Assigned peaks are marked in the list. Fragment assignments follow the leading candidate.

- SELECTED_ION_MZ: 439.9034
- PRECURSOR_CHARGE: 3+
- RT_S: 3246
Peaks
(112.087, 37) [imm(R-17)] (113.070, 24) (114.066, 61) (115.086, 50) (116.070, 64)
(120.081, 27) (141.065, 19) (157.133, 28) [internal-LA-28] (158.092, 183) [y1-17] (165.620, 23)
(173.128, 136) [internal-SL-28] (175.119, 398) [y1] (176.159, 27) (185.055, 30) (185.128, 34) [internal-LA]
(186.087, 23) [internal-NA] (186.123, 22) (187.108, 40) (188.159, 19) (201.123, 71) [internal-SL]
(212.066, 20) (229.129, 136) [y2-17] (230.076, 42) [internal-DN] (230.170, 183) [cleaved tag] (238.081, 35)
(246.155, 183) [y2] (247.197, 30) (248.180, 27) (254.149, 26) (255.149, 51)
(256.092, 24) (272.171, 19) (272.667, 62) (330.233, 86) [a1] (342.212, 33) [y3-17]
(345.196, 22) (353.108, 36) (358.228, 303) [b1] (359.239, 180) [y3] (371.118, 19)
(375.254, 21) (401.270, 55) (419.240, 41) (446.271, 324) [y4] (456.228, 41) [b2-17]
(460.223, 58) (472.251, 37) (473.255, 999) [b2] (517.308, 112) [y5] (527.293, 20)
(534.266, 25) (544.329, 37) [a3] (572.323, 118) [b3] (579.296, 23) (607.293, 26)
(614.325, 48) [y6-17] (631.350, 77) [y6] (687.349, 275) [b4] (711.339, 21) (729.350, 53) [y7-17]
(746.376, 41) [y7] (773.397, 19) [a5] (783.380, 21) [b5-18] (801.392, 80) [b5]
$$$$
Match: (+229.16)-QDVDNASLAR (confident, 99%)
Mods: a TMT 6/10/11-plex tag on the N-terminus
Formula: C51[13C]4H93N16[15N]O20
Mass error: -0.3 ppm
Share of listed intensity explained: 80%
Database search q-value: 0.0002
Protein's organism: Homo sapiens
Neutral mass: 1316.688 Da
Residues whose order the peaks leave open: none

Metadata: Material from Homo sapiens was analysed. Sample details: strain: MIA PaCa-2; material: cells. Protein digestion was performed with trypsin. MS used: Q Exactive.